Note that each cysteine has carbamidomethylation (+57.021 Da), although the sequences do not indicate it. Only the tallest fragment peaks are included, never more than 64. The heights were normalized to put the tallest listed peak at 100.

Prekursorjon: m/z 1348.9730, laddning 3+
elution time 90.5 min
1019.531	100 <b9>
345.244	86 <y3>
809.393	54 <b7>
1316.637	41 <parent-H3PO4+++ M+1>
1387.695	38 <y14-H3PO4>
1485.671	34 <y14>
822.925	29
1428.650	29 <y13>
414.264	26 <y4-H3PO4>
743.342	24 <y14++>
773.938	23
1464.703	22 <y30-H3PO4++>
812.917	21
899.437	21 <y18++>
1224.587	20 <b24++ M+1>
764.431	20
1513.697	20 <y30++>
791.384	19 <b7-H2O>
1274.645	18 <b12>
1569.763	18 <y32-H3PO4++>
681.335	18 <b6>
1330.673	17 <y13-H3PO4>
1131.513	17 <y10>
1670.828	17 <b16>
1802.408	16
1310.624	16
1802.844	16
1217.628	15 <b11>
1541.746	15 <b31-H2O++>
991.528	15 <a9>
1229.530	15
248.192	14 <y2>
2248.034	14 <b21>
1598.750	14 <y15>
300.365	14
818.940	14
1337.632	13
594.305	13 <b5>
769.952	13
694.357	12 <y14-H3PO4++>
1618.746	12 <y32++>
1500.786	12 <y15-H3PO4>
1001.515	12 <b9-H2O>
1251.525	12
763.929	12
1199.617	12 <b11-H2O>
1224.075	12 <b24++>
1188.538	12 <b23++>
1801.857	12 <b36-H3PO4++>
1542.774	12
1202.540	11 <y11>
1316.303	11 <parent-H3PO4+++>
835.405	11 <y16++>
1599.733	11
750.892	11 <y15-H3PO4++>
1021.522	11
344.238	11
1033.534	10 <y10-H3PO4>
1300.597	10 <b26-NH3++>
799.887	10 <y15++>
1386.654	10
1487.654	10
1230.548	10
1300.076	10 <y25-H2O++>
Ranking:
- LSQQHSQPLPTGPGLEGFEEDGAALGPEAGEEGDK(+4)S(ph)PPK(+4) [90%]
Chemical formula: C170H255[2H]8N46O66P
Share of listed intensity explained: 75%
Bonds covered: 16 of 38
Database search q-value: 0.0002
From protein: Isoform 2 of Bromodomain-containing protein 1 (BRD1, O95696-2)
Residues: 755-793

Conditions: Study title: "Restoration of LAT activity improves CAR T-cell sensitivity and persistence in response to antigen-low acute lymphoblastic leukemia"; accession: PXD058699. Biological source: Homo sapiens. Experimental condition: strain: Jurkat (CD22BBz CAR clone) co-incubated with NALM6; material: cells; time: 15 min co-incubation; extract: phosphopeptides (TiO2 and Fe-NTA enrichment); fraction: high pH fraction 6. Digestion of the proteins employed trypsin. Instrument: Q Exactive HF-X; fragmentation: HCD.